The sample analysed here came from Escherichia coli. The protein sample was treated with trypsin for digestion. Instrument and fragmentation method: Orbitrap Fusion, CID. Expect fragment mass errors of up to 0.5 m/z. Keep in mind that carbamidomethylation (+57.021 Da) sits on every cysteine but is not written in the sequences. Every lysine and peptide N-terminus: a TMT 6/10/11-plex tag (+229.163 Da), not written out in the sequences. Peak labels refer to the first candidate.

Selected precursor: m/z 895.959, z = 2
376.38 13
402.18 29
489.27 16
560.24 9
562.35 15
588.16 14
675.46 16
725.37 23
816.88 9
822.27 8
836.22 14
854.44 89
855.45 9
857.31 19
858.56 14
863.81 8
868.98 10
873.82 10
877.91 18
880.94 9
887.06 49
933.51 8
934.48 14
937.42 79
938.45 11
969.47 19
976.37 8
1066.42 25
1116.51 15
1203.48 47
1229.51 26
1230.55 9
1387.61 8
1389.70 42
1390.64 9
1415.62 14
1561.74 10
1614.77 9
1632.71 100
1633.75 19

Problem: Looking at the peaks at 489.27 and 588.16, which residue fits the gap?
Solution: Between the peaks lies a gap of 98.89, matching valine (V), for which the residue mass is 99.07.

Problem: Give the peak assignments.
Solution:
y1	376.38
y2	562.35
y3	725.37
y4	854.44
y5	969.47
y6	1116.51
y7	1203.48
y9	1389.70
b2	402.18
b3	489.27
b4	588.16
b5	675.46
b6	822.27
b7	937.42
b8	1066.42
b9	1229.51
b10	1415.62
a4	560.24
a10	1387.61
p-H2O^2	887.06
y4 iso1	855.45
b7 iso1	938.45
b9 iso1	1230.55
y9 iso1	1390.64

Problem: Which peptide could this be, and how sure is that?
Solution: GDSVSFDEYWK
Probability correct: 0.99
Other candidates: none in contention